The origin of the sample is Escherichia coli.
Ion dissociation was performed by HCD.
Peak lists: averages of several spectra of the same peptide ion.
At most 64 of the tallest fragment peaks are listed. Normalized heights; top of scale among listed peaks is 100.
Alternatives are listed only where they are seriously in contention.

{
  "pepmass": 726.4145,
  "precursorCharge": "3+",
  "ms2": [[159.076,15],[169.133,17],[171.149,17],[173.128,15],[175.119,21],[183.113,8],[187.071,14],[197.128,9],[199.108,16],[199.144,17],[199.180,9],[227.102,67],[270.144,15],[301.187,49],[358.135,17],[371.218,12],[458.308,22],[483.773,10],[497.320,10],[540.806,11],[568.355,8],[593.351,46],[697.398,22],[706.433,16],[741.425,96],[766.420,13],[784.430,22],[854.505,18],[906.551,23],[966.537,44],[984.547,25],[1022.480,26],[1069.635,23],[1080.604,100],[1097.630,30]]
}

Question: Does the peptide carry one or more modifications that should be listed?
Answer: No modification to report.

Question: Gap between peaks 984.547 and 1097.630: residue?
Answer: gap=113.083; residue=leucine or isoleucine (L/I); residue mass=113.084

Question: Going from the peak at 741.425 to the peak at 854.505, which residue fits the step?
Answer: Subtraction gives 113.080, which matches the residue mass of leucine or isoleucine (L/I) (113.084).

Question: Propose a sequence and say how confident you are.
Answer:
1. NRIIAESISLPEIPADVLAR, 99%

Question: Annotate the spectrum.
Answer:
ion	m/z
y1	175.119
y4	458.308
y7	741.425
y7++	371.218
y8	854.505
y10	1080.604
y10++	540.806
b4	497.320
b5	568.355
b6	697.398
b7	784.430
b9	984.547
b10	1097.630
b18++	966.537
b7-H2O	766.420
b9-H2O++	483.773
a10	1069.635
int(AD-CO)	159.076
int(AD)	187.071
int(PE-CO)	199.108
int(PE)	227.102

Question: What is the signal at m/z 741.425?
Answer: The signal at m/z 741.425 is annotated y7: the last 7 residues (PADVLAR), charge 1+.

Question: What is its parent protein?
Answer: Ribosomal protein S12 methylthiotransferase accessory factor YcaO (ycaO, P75838), residues 207 to 226.

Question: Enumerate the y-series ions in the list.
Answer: y1, y4, y7, y8 and y10.

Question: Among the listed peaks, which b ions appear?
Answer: b4, b5, b6, b7, b9, b10 and b18.